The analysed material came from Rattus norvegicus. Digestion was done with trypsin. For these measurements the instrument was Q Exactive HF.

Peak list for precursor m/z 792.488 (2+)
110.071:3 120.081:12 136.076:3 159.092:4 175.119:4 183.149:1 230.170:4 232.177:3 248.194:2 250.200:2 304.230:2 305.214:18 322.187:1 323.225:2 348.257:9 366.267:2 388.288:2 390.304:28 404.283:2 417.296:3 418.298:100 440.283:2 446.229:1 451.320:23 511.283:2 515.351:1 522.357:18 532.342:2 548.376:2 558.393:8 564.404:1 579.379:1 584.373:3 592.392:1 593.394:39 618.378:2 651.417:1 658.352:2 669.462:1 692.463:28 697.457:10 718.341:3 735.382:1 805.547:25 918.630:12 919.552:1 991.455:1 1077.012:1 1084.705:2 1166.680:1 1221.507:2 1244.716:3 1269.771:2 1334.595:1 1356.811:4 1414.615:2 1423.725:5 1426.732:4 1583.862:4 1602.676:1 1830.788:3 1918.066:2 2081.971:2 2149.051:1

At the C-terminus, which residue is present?
K, that is, lysine.

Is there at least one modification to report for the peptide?
Yes (a TMTpro tag on the N-terminus, trioxidation on C3 and a TMTpro tag on K9).

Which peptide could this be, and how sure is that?
(+304.21)-IPC(+47.98)LIVAAK(+304.21) 90%

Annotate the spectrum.
451.320 -> y1, 522.357 -> y2, 593.394 -> y3, 692.463 -> y4, 805.547 -> y5, 918.630 -> y6, 1166.680 -> y8, 418.298 -> b1, 515.351 -> b2, 390.304 -> a1, 305.214 -> cleaved tag

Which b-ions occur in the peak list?
b1 and b2.